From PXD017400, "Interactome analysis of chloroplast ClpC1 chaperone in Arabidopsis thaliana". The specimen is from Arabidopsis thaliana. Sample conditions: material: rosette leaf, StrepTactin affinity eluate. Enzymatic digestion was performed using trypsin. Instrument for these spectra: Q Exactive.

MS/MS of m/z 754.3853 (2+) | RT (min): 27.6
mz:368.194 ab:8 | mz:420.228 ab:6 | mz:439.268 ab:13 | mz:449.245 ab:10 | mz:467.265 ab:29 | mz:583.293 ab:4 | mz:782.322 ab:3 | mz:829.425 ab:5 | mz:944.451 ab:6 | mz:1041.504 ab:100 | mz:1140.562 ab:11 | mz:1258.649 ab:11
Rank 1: (-17.03)-QAGKVPDVFYC(+57.02)LK
Posterior probability: 0.99
Competing matches: none
Molecular formula: C70H106N16O19S
Mass error: +1.3 ppm
Matched intensity: 95%
Backbone bonds with an ion: 6 of 12
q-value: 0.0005
Neutral mass: 1506.756 Da
Order taken from the database: Q1-K4, V8-F9, C11-K13
Assigned peaks:
368.194  b4
420.228  y3
439.268  a5
449.245  b5-H2O
467.265  b5
583.293  y4
782.322  internal-PDVFYC(+57.02)
829.425  y6
944.451  y7
1041.504  y8
1140.562  y9